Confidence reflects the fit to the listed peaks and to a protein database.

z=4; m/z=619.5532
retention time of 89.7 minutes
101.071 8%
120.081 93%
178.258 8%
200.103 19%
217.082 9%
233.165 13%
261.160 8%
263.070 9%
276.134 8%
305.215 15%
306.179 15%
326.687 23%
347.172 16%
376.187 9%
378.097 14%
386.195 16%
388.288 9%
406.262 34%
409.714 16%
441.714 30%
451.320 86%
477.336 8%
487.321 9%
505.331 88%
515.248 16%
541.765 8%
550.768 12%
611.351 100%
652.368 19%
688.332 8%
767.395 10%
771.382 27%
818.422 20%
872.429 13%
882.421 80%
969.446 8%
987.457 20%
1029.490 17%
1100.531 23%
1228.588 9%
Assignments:
* 451.32 = y1
* 611.35 = y2
* 306.18 = y2++
* 771.38 = y3
* 386.20 = y3++
* 872.43 = y4
* 987.46 = y5
* 688.33 = y8++
* 406.26 = b1
* 505.33 = b2
* 652.37 = b3
* 767.40 = b4
* 882.42 = b5
* 1029.49 = b6
* 1100.53 = b7
* 1228.59 = b8
* 969.45 = y5-H2O
* 541.77 = y6-H2O++
* 487.32 = b2-H2O
* 818.42 = b5-CH4SO
* 477.34 = a2
* 200.10 = int(AQ)
* 217.08 = int(DT)
* 233.17 = int(FL-CO)
* 261.16 = int(FL)
* 263.07 = int(M(ox)D)
* 276.13 = int(QF)
* 347.17 = int(FAQ)
* 376.19 = int(FLD)
* 378.10 = int(M(ox)DD)
* 101.07 = Q immonium
* 120.08 = F immonium
* 305.22 = tag ion
Sequences that fit: {"(tmtpro)-TVM(ox)DDFAQFLDTC(cam)C(cam)K(tmtpro)": "99%"}
Chemical formula: C94[13C]14H169N21[15N]4O34S3
Share of listed intensity explained: 88%
Bond coverage: 13 of 14
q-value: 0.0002
Protein match: Albumin (Alb, P07724)
Protein positions: 570-584
Protein's organism: Mus musculus
Precursor neutral mass: 2474.184 Da

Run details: Material from Mus musculus was analysed. Experimental condition: material: heart. Digestion enzyme: trypsin. The peptide ions were fragmented by HCD; the mass spectrometer was Orbitrap Fusion Lumos.